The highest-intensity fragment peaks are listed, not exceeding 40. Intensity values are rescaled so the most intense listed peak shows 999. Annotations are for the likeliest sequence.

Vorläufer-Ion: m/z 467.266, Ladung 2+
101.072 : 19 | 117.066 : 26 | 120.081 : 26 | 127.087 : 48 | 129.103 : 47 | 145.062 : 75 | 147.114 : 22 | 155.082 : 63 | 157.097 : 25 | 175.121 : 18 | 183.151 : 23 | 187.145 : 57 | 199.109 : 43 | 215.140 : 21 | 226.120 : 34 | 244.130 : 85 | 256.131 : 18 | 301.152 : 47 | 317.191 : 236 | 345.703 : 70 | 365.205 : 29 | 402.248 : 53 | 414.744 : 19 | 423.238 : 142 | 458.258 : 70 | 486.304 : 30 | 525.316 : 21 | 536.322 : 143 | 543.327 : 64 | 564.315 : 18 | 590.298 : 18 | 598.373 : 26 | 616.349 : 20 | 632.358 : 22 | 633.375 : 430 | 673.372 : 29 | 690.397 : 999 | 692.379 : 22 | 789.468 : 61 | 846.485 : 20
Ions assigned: a2 117.066, immonium F 120.081, internal GP-CO 127.087, internal GV-CO 129.103, b2 145.062, internal GP 155.082, internal GV 157.097, internal IT-CO 187.145, internal IT 215.140, b3-H2O 226.120, b3 244.130, b4 301.152, y5^2 317.191, y6^2 345.703, y8-H2O^2 414.744, y3 423.238, parent-H2O^2 458.258, y4 536.322, y5-NH3 616.349, y5 633.375, y6-NH3 673.372, y6 690.397, y7 789.468, y8 846.485
Possible sequences:
1. SGVGPITRF (strong)
Elemental formula: C42H68N12O12; Theoretical neutral mass: 932.5080 Da; Explained intensity: 86%; Bonds covered: 6 of 8; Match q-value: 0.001; Specificity: one end was not made by the enzyme; Residues whose order the peaks leave open: T7-F9

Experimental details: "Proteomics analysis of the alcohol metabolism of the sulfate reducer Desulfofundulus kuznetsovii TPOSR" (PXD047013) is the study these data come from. The origin of the sample is Desulfofundulus sp. TPOSR. Conditions of this sample: strain: TPOSR (DSM 110707); genome: GCF_011393055.1; material: cells; treatment: methanol (20 mM) as electron donor; time: mid-exponential phase. The protease here was trypsin. Instrument used: Orbitrap Exploris 480. Fragmentation used: HCD.